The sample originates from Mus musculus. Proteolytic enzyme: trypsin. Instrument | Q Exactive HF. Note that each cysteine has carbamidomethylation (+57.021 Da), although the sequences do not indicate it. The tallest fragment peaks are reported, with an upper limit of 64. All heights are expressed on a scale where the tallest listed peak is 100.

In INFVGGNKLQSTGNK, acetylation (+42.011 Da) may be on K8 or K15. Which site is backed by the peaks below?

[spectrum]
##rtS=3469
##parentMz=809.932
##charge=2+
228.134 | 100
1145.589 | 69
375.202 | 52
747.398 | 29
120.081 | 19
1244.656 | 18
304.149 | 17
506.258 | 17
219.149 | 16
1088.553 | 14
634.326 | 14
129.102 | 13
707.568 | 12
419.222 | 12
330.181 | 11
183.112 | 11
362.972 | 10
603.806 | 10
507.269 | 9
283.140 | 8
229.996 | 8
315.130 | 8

INFVGGNK[Acetyl]LQSTGNK, with K8 as the site. The assignment to K8 agrees with y4 at 419.222, y5 at 506.258 and y7 at 747.398, while the assignment to K15 does not.

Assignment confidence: 0.99
Ion assignments: y4 = 419.222, y5 = 506.258, y7 = 747.398, y11 = 1145.589, y12 = 1244.656, b2 = 228.134, b3 = 375.202, y1-H2O = 129.102, y9-H2O(2+) = 507.269, imm F = 120.081